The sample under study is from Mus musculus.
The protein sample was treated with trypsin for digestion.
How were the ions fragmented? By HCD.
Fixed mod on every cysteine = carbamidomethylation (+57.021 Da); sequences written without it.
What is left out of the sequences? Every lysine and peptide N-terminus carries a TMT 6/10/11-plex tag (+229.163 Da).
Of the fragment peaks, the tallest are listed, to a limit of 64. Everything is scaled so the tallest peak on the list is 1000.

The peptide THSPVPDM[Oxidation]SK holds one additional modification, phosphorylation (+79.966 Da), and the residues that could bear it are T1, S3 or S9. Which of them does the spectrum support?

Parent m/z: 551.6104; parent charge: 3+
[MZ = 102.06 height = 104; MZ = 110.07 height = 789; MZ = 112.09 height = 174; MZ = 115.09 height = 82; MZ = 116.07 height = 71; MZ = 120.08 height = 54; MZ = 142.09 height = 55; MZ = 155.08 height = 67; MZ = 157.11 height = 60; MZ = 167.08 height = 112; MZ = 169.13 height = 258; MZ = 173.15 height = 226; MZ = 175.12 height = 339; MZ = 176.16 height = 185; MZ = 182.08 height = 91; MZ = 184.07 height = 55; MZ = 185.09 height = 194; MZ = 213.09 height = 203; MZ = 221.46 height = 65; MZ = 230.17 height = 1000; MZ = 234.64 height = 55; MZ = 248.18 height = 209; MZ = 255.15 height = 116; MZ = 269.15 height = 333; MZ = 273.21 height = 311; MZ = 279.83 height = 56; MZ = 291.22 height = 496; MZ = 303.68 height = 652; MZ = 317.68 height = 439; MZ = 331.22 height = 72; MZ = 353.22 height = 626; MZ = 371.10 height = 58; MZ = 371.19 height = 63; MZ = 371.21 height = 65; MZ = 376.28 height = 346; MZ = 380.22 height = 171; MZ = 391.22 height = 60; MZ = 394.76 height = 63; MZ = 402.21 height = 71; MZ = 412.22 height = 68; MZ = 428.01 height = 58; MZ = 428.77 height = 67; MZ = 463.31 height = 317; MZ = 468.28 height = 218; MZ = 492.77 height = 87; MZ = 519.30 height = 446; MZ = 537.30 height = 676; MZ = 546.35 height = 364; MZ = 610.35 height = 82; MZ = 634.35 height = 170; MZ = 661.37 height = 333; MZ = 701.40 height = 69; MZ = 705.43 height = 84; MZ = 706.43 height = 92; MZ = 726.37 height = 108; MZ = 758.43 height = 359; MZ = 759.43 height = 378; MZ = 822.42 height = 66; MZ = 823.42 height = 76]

S3 fits b2(2+) at 234.64, b1 at 331.22 and b2 at 468.28; the alternative, T1, fails to. A modification at S3 accounts for y2 at 463.31, y3 at 610.35 and y5 at 822.42, whereas one at S9 does not. The modification resides on S3; written in full, THS[Phospho]PVPDM[Oxidation]SK.

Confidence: very strong
Fragment assignments:
230.17: whole tag
110.07: immonium H
537.30: b3-H3PO4
317.68: b4-H3PO4(2+)
546.35: y3-CH4SO
758.43: y5-CH4SO
376.28: y1
269.15: b3-H3PO4(2+)
661.37: y4-CH4SO
463.31: y2
468.28: b2
634.35: b4-H3PO4
610.35: y3
331.22: b1
822.42: y5
234.64: b2(2+)